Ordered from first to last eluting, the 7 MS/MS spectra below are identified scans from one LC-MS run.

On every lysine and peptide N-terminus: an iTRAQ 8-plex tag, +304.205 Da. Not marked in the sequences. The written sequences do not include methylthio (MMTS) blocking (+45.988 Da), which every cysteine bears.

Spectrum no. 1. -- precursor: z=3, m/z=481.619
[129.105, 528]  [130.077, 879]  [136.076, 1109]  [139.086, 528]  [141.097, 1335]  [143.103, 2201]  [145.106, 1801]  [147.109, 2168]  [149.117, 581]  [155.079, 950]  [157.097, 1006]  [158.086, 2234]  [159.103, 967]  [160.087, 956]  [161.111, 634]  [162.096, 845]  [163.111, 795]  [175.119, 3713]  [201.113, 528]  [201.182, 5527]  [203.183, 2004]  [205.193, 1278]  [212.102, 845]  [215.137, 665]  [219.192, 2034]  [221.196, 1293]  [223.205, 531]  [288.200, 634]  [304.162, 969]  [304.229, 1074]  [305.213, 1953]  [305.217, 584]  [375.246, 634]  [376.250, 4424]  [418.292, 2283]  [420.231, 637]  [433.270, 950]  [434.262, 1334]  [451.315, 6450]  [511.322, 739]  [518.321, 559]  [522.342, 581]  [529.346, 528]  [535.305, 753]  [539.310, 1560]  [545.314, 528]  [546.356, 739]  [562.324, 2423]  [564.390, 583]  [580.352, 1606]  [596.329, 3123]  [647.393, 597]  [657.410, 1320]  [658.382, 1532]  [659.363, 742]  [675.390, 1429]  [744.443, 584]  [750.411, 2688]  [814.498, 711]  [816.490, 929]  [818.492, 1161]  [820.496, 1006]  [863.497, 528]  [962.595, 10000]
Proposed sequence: AYGPGLEK
Confidence: firm, 99%
Bond coverage: 6 of 7
Order taken from the database: P4-G5
Assigned peaks: 136.076 [immonium Y]; 212.102 [internal GPG]; 305.213 [cleaved tag]; 376.250 [b1]; 451.315 [y1]; 511.322 [a2]; 539.310 [b2]; 580.352 [y2]; 596.329 [b3]; 750.411 [b5]; 863.497 [b6]

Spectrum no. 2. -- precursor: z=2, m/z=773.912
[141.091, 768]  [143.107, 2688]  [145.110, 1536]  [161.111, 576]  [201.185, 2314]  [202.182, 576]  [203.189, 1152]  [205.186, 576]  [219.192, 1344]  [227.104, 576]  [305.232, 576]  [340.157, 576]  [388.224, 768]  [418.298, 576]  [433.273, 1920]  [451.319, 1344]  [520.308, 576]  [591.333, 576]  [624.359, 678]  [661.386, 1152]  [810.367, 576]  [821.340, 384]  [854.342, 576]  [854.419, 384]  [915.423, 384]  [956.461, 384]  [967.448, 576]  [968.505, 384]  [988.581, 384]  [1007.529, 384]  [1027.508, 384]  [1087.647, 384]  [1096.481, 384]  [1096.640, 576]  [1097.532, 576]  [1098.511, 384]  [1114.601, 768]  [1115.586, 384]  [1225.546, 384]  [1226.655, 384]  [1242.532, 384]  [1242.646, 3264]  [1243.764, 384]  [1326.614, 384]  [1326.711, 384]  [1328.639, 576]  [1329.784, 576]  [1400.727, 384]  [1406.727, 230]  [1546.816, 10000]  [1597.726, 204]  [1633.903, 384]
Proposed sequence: QSACNLEK
Confidence: good, 90%
Bond coverage: 5 of 7
Order taken from the database: C4-L6
Assigned peaks: 433.273 [b1]; 451.319 [y1]; 520.308 [b2]; 591.333 [b3]; 956.461 [y5]; 967.448 [b6]; 1027.508 [y6]; 1096.481 [b7]; 1097.532 [y7-NH3]; 1546.816 [p]

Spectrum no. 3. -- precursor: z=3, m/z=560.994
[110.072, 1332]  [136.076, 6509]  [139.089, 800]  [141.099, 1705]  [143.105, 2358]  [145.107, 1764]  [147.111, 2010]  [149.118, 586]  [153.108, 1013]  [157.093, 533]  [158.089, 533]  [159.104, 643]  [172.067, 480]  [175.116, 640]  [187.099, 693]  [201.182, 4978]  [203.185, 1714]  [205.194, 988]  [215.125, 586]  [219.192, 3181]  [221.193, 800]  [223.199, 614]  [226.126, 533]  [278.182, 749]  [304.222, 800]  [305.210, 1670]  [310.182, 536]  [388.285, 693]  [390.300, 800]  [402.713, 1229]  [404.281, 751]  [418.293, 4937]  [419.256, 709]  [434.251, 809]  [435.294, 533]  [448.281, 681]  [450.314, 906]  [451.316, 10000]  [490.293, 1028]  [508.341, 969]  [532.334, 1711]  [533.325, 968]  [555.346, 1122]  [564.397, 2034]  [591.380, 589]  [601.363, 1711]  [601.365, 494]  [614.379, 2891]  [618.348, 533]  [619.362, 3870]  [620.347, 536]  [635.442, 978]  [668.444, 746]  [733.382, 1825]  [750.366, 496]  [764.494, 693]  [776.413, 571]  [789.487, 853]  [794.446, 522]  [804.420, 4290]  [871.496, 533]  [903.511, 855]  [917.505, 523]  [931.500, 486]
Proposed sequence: NAENAIEALK
Confidence: firm, 99%
Bond coverage: 8 of 9
Order taken from the database: E3-N4
Assigned peaks: 419.256 [b1]; 451.316 [y1]; 490.293 [b2]; 564.397 [y2]; 635.442 [y3]; 733.382 [b4]; 764.494 [y4]; 804.420 [b5]; 917.505 [b6]

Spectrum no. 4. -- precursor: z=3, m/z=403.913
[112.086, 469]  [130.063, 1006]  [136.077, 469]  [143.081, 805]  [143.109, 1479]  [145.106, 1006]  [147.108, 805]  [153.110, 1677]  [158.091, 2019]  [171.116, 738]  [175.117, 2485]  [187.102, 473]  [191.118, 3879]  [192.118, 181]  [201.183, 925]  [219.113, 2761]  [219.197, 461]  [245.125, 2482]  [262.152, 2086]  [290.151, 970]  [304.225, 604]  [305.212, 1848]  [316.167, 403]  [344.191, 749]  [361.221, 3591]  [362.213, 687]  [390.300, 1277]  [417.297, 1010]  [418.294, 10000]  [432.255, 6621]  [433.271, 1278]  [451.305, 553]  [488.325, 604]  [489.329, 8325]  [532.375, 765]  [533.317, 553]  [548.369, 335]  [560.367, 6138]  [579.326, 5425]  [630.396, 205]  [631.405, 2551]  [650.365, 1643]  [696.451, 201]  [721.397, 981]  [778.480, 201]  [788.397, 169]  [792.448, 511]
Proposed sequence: LAAAFAVSR
Confidence: firm, 99%
Bond coverage: 8 of 8
Order taken from the database: none
Assigned peaks: 112.086 [immonium R-NH3]; 143.081 [internal AA]; 158.091 [y1-NH3]; 175.117 [y1]; 191.118 [internal AF-CO]; 219.113 [internal AF]; 245.125 [y2-NH3]; 262.152 [y2]; 290.151 [internal AAF]; 305.212 [cleaved tag]; 344.191 [y3-NH3]; 361.221 [y3]; 390.300 [a1]; 418.294 [b1]; 432.255 [y4]; 489.329 [b2]; 532.375 [a3]; 560.367 [b3]; 579.326 [y5]; 631.405 [b4]; 650.365 [y6]; 721.397 [y7]; 778.480 [b5]; 792.448 [y8]

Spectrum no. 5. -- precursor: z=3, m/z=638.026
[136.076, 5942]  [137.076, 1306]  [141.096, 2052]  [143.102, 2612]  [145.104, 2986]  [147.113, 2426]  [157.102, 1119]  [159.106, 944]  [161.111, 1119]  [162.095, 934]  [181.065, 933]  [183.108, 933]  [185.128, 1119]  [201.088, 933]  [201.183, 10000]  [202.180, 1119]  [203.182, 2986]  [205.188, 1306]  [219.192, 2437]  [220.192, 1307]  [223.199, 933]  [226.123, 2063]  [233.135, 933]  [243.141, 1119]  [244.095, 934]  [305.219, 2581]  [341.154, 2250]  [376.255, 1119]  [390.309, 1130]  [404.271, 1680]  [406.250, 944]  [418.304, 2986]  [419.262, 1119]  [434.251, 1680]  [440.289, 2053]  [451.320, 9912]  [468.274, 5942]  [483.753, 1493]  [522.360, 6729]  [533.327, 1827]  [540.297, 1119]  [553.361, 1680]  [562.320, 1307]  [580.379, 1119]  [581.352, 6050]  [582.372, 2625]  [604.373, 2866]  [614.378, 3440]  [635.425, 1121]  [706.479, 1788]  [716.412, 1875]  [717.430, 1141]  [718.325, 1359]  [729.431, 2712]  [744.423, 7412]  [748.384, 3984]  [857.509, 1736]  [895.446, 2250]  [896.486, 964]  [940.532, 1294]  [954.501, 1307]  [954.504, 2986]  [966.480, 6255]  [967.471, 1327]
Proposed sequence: YLYLTPQDYK
Confidence: firm, 99%
Bond coverage: 7 of 9
Order taken from the database: P6-D8
Assigned peaks: 136.076 [immonium Y]; 440.289 [a1]; 451.320 [y1]; 468.274 [b1]; 553.361 [a2]; 581.352 [b2]; 614.378 [y2]; 744.423 [b3]; 857.509 [b4]; 940.532 [b5-H2O]; 954.504 [y5]

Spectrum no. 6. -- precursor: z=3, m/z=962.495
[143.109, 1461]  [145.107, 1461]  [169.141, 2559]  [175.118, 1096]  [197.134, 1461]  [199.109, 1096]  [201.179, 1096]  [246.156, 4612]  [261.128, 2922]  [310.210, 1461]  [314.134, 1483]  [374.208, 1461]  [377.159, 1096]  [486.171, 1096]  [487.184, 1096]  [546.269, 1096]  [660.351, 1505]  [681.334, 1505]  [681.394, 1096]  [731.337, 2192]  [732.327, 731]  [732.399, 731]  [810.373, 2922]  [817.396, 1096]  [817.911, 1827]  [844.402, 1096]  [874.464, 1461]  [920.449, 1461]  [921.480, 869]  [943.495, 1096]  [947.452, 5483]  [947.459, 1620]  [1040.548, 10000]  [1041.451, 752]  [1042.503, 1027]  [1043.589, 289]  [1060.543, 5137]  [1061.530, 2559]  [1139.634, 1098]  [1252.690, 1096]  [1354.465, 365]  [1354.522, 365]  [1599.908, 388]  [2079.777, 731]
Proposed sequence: FNDEHIPESPYLVPVIAPSDDAR
Confidence: good, 90%
Bond coverage: 9 of 22
Order taken from the database: F1-H5, P7-Y11, L12-V13, A17-D21
Assigned peaks: 175.118 [y1]; 246.156 [y2]; 310.210 [internal LVP]; 314.134 [internal PES]; 374.208 [internal PYL]; 731.337 [y7]; 817.396 [b11²⁺]; 844.402 [y8]; 943.495 [y9]; 947.452 [b5]; 1040.548 [y10]; 1060.543 [b6]; 1252.690 [y12]

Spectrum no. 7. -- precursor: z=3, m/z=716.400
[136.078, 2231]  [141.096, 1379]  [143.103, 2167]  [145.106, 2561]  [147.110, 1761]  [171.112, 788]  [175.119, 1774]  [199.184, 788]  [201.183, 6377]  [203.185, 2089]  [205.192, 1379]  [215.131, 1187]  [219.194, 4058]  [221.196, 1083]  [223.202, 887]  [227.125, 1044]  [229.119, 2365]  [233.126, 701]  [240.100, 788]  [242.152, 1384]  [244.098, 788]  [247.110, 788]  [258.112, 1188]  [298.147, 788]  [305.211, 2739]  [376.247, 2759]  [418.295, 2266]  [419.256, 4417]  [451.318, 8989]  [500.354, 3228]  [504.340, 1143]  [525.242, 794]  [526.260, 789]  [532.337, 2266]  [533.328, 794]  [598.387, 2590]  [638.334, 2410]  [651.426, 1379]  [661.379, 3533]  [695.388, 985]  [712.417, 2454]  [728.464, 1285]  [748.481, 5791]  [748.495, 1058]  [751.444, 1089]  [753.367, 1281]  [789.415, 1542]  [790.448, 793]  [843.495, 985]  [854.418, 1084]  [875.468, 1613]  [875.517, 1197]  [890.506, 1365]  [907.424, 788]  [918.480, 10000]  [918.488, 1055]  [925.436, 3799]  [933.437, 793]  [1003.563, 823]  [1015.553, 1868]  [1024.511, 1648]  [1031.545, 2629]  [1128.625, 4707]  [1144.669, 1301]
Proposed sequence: NLEQEIIQYNFK
Confidence: firm, 99%
Bond coverage: 8 of 11
Order taken from the database: Q4-E5, Q8-Y9
Assigned peaks: 136.078 [immonium Y]; 305.211 [cleaved tag]; 419.256 [b1]; 451.318 [y1]; 504.340 [a2]; 532.337 [b2]; 598.387 [y2]; 661.379 [b3]; 712.417 [y3]; 918.480 [b5]; 1003.563 [y5]; 1144.669 [b7]

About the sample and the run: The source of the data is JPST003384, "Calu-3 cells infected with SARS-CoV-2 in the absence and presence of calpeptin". Taxon: Homo sapiens. Sample conditions: strain: Calu-3; material: cells. Digestion enzyme: trypsin. Recorded on TripleTOF 5600.